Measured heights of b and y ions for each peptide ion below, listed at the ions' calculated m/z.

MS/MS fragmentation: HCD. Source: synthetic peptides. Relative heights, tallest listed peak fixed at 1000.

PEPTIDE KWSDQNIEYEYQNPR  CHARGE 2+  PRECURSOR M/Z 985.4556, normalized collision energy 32
175.119 / 180 "y1"
272.172 / 440 "y2"
315.182 / 190 "b2"
386.215 / 270 "y3"
402.214 / 90 "b3"
514.273 / 180 "y4"
517.241 / 250 "b4"
645.299 / 80 "b5"
677.337 / 470 "y5"
759.342 / 130 "b6"
806.379 / 360 "y6"
872.426 / 160 "b7"
969.442 / 790 "y7"
1001.469 / 70 "b8"
1098.485 / 1000 "y8"
1164.532 / 60 "b9"
1211.569 / 570 "y9"
1325.612 / 530 "y10"
1453.671 / 450 "y11"
1568.698 / 310 "y12"
1655.730 / 820 "y13"
1841.809 / 200 "y14"

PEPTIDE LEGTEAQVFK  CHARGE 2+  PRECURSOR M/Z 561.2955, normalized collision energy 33
147.113 / 120 "y1"
243.134 / 440 "b2"
294.181 / 260 "y2"
300.155 / 60 "b3"
393.250 / 190 "y3"
401.203 / 20 "b4"
521.308 / 110 "y4"
592.345 / 260 "y5"
721.388 / 190 "y6"
822.436 / 90 "y7"
879.457 / 1000 "y8"
1008.500 / 270 "y9"

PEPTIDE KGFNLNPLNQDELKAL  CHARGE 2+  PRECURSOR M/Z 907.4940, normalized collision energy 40
132.102 / 45 "y1"
186.124 / 91 "b2"
203.139 / 45 "y2"
331.234 / 591 "y3"
333.192 / 364 "b3"
444.318 / 45 "y4"
447.235 / 182 "b4"
560.319 / 500 "b5"
563.804 / 45 "b10(2+)"
674.362 / 1000 "b6"
771.415 / 91 "b7"
884.499 / 364 "b8"
998.542 / 136 "b9"
1241.627 / 91 "b11"

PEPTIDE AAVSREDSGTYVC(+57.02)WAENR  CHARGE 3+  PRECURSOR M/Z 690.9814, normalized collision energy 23
143.081 / 20 "b2"
175.119 / 50 "y1"
289.162 / 100 "y2"
338.164 / 90 "y5(2+)"
418.179 / 330 "y6(2+)"
467.714 / 170 "y7(2+)"
487.731 / 100 "b10(2+)"
489.242 / 380 "y4"
549.245 / 100 "y8(2+)"
569.262 / 340 "b11(2+)"
618.796 / 340 "b12(2+)"
675.321 / 610 "y5"
698.812 / 140 "b13(2+)"
729.353 / 30 "b7"
791.851 / 50 "b14(2+)"
816.385 / 50 "b8"
827.370 / 60 "b15(2+)"
835.352 / 1000 "y6"
873.406 / 60 "b9"
915.397 / 40 "y15(2+)"
934.420 / 290 "y7"
964.931 / 90 "y16(2+)"
974.454 / 310 "b10"
1097.483 / 80 "y8"
1137.517 / 340 "b11"
1236.585 / 210 "b12"
1396.616 / 60 "b13"

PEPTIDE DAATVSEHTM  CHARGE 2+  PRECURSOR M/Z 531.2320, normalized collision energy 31
150.058 / 40 "y1"
187.071 / 1000 "b2"
251.106 / 60 "y2"
258.108 / 410 "b3"
352.158 / 30 "y6(2+)"
359.156 / 190 "b4"
388.165 / 250 "y3"
402.681 / 20 "y7(2+)"
456.707 / 10 "b9(2+)"
458.225 / 20 "b5"
517.208 / 70 "y4"
604.240 / 610 "y5"
703.308 / 470 "y6"
804.356 / 470 "y7"
875.393 / 320 "y8"

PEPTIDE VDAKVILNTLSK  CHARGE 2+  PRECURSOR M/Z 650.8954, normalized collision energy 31
147.113 / 90 "y1"
215.103 / 210 "b2"
234.145 / 340 "y2"
286.140 / 90 "b3"
347.229 / 70 "y3"
414.235 / 190 "b4"
448.277 / 80 "y4"
477.785 / 30 "b9(2+)"
508.329 / 200 "y9(2+)"
513.303 / 310 "b5"
543.848 / 530 "y10(2+)"
562.320 / 190 "y5"
601.361 / 200 "y11(2+)"
626.387 / 120 "b6"
675.404 / 390 "y6"
739.471 / 70 "b7"
788.488 / 870 "y7"
853.514 / 40 "b8"
887.556 / 1000 "y8"
954.562 / 70 "b9"
1015.651 / 110 "y9"
1067.646 / 10 "b10"
1086.688 / 80 "y10"
1201.715 / 10 "y11"

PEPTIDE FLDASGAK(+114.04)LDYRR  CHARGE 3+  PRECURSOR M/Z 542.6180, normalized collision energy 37
175.119 / 360 "y1"
247.645 / 40 "y3(2+)"
261.160 / 130 "b2"
376.187 / 50 "b3"
482.770 / 60 "y6(2+)"
494.283 / 260 "y3"
518.288 / 70 "y7(2+)"
546.799 / 120 "y8(2+)"
590.315 / 260 "y9(2+)"
609.310 / 50 "y4"
625.834 / 810 "y10(2+)"
683.347 / 1000 "y11(2+)"
722.394 / 50 "y5"
739.889 / 260 "y12(2+)"